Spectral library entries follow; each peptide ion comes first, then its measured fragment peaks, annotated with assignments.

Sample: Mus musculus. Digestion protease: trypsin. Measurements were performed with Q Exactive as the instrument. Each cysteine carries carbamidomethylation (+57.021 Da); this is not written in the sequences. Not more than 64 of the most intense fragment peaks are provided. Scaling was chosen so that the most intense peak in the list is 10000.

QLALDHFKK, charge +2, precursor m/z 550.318
83.061/896
84.045/2576 = imm. Q-NH3
84.082/7197 = imm. K-NH3
86.097/10000 = imm. L/I
91.930/381
101.072/2021 = a1
102.055/1010
110.072/4766 = imm. H
120.081/2001 = imm. F
129.066/1259
129.103/9868 = y1-H2O
130.087/3401 = y1-NH3
136.076/1592
141.066/391
147.113/4814 = y1
157.134/1028 = LA-CO internal
169.135/544
173.092/343
173.129/316
175.119/1713
185.128/816 = LA internal
196.145/3740
197.129/4519
214.155/4922 = a2
224.140/2118 = b2-H2O
225.124/854 = b2-NH3
242.150/1678 = b2
253.094/1414 = DH internal
257.141/594 = HF-CO internal
257.196/350 = y2-H2O
275.208/1584 = y2
276.171/1858 = FK internal
285.135/1281 = HF internal
288.204/3181
295.177/1251 = b3-H2O
296.161/312 = b3-NH3
313.188/376 = b3
330.678/647 = b6-H2O++
366.176/682 = LDH internal
400.161/1193 = DHF internal
409.219/331
413.231/685 = HFK internal
422.277/999 = y3
429.746/885 = y7++
437.215/1058 = ALDH internal
468.259/350 = b8-H2O++
523.287/2030 = b5-H2O
528.257/359 = DHFK internal
532.305/1005
532.800/692
541.315/2393 = precursor-H2O++
541.810/2847 = precursor-NH3++
556.285/942
559.336/1979 = y4
584.282/1233
633.342/349
660.346/923 = b6-H2O
661.336/1113 = b6-NH3
674.364/1606 = y5
675.353/624
787.443/1250 = y6
807.410/311 = b7-H2O
840.476/542 = y7-H2O
858.482/2988 = y7
Certainty: 0.99

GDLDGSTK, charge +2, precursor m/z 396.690
56.050/487
60.045/406 = imm. S
60.057/150
70.066/1304
72.082/2241
74.061/1996 = imm. T
84.045/867
84.082/1993 = imm. K-NH3
86.097/10000 = imm. L/I
87.056/560
88.040/1093 = imm. D
101.072/1236
102.056/280
104.054/285
110.072/1362
112.087/331
120.081/335
127.051/3259
129.066/257
129.103/2627 = y1-H2O
130.086/875 = y1-NH3
132.077/489
136.076/510
145.061/1467 = a2
145.097/640
147.113/1609 = y1
157.098/139
158.093/249
171.077/490
173.056/1522 = b2
175.119/1729
183.113/295
185.092/326
189.087/300
197.130/300
201.124/962
207.113/413
217.082/494
226.082/269
229.118/495
230.150/254 = y2-H2O
238.124/713
240.135/745
242.077/145
248.161/931 = y2
258.115/276
287.658/302
310.665/222 = y6++
328.709/262
335.194/226 = y3
338.184/528
343.126/238
374.203/304 = y4-H2O
392.214/1635 = y4
406.204/483
435.238/497
450.248/149
475.241/620
505.279/146
507.242/2268 = y5
559.291/270
574.308/302
620.327/779 = y6
677.336/270
Certainty: 0.99

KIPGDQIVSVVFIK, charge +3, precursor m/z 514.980
110.072/1793
120.081/4963 = imm. F
127.087/1927
129.103/9580 = y1-H2O
130.065/3293
130.087/1777 = y1-NH3
136.076/1915
147.113/3877 = y1
155.082/1011
159.092/2065
159.113/2203
169.134/1010
170.060/1119
171.149/1362
173.129/1039
175.119/2786
185.165/2264
187.108/3462
187.145/1210
197.128/1215
200.140/1125
201.124/1445
213.160/1003
215.139/989
217.137/2319
226.119/1261
233.164/1581
242.187/2231 = b2
243.134/1056
247.144/2146 = b5-H2O++
260.197/3308 = y2
268.165/2361 = IPG internal
270.109/3423 = PGD internal
286.177/5518 = VSV internal
287.133/2292
303.177/1356
370.172/906
374.210/1192
398.167/10000 = PGDQ internal
405.250/1050
407.266/5244 = y3
415.235/1407
433.245/3801 = SVVF internal
466.231/1014
481.241/1588
483.256/1199
489.257/2025
504.320/916
506.334/3042 = y4
511.245/3621
522.301/910
528.317/3513
605.399/1917 = y5
611.352/2396 = a6
622.319/2299 = b6-NH3
639.347/6187 = b6
692.435/9175 = y6
716.427/924
724.432/1555 = a7
735.410/877 = b7-NH3
747.419/2054
752.432/3367 = b7
791.503/5815 = y7
815.490/1345
Certainty: 0.99